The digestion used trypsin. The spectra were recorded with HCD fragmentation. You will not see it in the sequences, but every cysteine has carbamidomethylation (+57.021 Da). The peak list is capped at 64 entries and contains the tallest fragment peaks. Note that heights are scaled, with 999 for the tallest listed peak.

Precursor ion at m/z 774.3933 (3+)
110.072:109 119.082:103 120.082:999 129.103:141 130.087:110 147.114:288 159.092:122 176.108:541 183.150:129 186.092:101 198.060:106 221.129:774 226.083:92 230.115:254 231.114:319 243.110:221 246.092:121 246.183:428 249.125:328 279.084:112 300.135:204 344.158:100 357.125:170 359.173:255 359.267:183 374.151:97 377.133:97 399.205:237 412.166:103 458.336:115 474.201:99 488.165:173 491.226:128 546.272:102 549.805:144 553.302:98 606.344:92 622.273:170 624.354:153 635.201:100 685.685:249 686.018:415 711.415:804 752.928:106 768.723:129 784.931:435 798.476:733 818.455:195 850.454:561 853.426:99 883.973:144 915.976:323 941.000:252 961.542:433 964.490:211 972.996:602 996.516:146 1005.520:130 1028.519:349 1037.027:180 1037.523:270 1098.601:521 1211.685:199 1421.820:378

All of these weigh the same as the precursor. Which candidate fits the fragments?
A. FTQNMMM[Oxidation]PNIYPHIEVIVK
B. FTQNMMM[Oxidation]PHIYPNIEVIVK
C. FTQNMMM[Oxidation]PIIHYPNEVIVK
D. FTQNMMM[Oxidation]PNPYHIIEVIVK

(C)
b and y ions that find a matching peak: 14 for A, 14 for B, 20 for C and 14 for D.

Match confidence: 95%
Annotated peaks: 110.072: immonium H; 120.082: immonium F; 129.103: y1-H2O; 130.087: y1-NH3; 147.114: y1; 221.129: a2; 230.115: int. TQ; 231.114: b2-H2O; 243.110: int. QN; 246.092: int. NM; 246.183: y2; 249.125: b2; 279.084: int. MM[Oxidation]; 344.158: int. TQN; 359.173: b3-H2O; 359.267: y3; 374.151: int. QNM; 377.133: int. NMM; 458.336: y4; 474.201: b4-NH3; 491.226: b4; 549.805: y9++; 553.302: int. PNEVI; 606.344: y10++; 622.273: b5; 624.354: int. PIIHY; 711.415: y12++; 752.928: y13-CH4SO++; 768.723: parent-NH3+++; 784.931: y13++; 798.476: y7; 818.455: y14-CH4SO++; 850.454: y14++; 883.973: y15-CH4SO++; 915.976: y15++; 941.000: y16-CH4SO++; 961.542: y8; 964.490: y16-NH3++; 972.996: y16++; 1028.519: y17-NH3++; 1037.027: y17++; 1037.523: y17++ iso1; 1098.601: y9; 1211.685: y10; 1421.820: y12